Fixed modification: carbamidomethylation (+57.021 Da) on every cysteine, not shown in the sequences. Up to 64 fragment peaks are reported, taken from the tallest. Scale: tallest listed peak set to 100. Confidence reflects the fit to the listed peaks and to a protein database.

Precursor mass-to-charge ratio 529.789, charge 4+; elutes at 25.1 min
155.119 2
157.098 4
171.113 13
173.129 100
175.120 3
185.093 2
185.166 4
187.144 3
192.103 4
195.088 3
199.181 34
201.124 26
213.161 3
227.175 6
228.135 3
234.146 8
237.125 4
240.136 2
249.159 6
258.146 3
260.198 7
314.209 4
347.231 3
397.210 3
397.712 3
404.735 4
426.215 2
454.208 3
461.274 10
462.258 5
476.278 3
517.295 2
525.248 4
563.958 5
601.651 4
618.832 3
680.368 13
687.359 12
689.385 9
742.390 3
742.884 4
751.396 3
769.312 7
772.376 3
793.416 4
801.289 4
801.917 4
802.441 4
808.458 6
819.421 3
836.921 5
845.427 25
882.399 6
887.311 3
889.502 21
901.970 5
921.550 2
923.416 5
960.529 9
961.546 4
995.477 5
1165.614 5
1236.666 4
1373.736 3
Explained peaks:
ion	m/z
y2 +LK	260.198
y4 +EQ	517.295
y5 +Y	680.368
y6 +K	808.458
y6++	404.735
y7 +I	921.550
y7++	461.274
y9 +ED	1165.614
y10 +A	1236.666
y10++	618.832
y11 +H	1373.736
y11++	687.359
y12++ +Q	751.396
y13++ +T	801.917
y14++ +S	845.427
y14+++	563.958
y15++ +I	901.970
y15+++	601.651
b2 +TV	201.124
b3 +L	314.209
b9++	476.278
y12-H2O++	742.390
y12-NH3++	742.884
y13-NH3++	793.416
y14-NH3++	836.921
a2	173.129
int. VL-CO	185.166
int. LI-CO	199.181
int. VL	213.161
int. LI	227.175
int. STQH	454.208
Peptide matches:
* TVLISTQHAEDIKYEQLK [99%]
Elemental formula: C94H154N24O31
Calculated mass: 2115.1212 Da
Explained intensity: 66%
Backbone bonds with an ion: 13 of 17
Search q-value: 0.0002
Termini: one end was not made by the enzyme
Order not fixed by the main ion series: T1-V2, E10-D11, E15-Q16, L17-K18

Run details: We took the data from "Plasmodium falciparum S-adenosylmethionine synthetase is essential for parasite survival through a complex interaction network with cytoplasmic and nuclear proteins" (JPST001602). The sample: organism: Plasmodium falciparum; strain: NF54; extract: streptavidin pull-down of biotinylated proteins; method: nanoLC-MS/MS Orbitrap Exploris 480 DDA positive mode. The peptides come from proteins digested with trypsin. Fragmentation by HCD.